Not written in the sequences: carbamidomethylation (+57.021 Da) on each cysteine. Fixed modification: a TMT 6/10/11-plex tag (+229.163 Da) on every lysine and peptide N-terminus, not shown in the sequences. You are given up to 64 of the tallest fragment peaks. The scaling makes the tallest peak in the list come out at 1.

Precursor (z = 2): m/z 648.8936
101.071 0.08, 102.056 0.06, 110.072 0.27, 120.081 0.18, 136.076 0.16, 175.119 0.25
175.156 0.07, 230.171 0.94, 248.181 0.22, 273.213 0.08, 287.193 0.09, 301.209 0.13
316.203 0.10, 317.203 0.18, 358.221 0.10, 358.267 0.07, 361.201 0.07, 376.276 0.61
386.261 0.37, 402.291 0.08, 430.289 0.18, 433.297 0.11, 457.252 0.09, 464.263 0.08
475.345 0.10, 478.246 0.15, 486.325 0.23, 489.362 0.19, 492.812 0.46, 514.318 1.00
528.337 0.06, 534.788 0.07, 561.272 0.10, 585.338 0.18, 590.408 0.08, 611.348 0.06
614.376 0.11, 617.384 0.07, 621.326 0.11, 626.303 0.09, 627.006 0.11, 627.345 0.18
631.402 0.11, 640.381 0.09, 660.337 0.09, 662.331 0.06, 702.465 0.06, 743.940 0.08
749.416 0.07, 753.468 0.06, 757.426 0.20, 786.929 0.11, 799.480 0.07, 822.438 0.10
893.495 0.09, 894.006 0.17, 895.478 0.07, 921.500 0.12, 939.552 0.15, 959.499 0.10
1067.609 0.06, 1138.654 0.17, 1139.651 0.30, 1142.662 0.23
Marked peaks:
mz,ion
376.276,y1
475.345,y2
702.465,y4
301.209,b1
464.263,b2
822.438,b5
921.500,b6
358.267,y1-H2O
273.213,a1
640.381,parent-NH3++
136.076,Y immonium
230.171,whole tag
Possible peptides:
1) AYMNLVK 90%
PTMs: only the fixed ones
Elemental formula: C54[13C]8H103N11[15N]2O14S
Precursor error: +3.8 ppm
Matched intensity: 24%
Bonds covered: 5 of 6
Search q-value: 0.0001

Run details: The sample derives from Rattus norvegicus. Experimental condition: material: adenohypophysis; multiplexed conditions: negative control and GnRH (gonadorelin) treated. The proteins were cleaved with trypsin. Spectra were recorded on Q Exactive HF using HCD fragmentation.